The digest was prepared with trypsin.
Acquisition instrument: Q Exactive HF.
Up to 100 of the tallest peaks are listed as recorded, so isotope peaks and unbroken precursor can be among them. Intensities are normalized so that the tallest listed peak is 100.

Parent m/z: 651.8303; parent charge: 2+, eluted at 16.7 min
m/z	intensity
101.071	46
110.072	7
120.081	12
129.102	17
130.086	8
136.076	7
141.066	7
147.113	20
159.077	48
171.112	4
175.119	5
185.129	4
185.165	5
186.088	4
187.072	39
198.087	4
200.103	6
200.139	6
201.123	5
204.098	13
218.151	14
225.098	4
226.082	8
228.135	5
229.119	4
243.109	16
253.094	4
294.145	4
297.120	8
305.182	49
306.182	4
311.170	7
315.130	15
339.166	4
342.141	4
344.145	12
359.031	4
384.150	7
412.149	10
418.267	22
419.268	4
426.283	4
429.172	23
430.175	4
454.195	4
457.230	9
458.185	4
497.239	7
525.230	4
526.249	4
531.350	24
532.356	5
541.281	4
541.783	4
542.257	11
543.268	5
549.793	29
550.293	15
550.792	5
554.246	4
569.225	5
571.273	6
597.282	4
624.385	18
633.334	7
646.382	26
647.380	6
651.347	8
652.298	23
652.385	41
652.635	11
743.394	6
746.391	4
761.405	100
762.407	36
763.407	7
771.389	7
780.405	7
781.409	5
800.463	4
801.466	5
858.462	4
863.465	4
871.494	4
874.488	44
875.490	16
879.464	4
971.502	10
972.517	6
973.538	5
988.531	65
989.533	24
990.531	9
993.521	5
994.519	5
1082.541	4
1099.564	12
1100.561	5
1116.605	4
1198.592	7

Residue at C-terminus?
K, that is, lysine.

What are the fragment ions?
101.071	imm. Q
129.102	y1-H2O
130.086	y1-NH3
147.113	y1
159.077	a2
187.072	b2
200.103	int(AQ)
200.139	y2-H2O
201.123	y2-NH3
218.151	y2
228.135	int(NI)
229.119	int(ID)
243.109	int(QN)
297.120	b3-H2O
305.182	y3
306.182	y3 iso1
315.130	b3
344.145	int(IDD)
412.149	b4-NH3
418.267	y4
419.268	y4 iso1
429.172	b4
430.175	b4 iso1
457.230	int(IDDL)
525.230	b5-NH3
531.350	y5
532.356	y5 iso1
542.257	b5
549.793	y10-H2O++
550.293	y10-H2O++ iso1
550.792	y10-H2O++ iso2
646.382	y6
647.380	y6 iso1
743.394	y7-H2O
761.405	y7
762.407	y7 iso1
763.407	y7 iso2
874.488	y8
875.490	y8 iso1
971.502	y9-NH3
988.531	y9
989.533	y9 iso1
990.531	y9 iso2
1099.564	y10-NH3
1100.561	y10-NH3 iso1

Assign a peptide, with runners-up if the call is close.
DAQNIDDLLSAK
Probability: 0.99
Also possible: none found

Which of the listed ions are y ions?
y1, y2, y3, y4, y5, y6, y7, y8 and y9.

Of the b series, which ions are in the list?
b2, b3, b4 and b5.

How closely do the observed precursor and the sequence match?
Error -0.2 ppm vs. calculated m/z 651.8304.

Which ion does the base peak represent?
m/z 761.405: y7, the last 7 residues (DDLLSAK), charge 1+.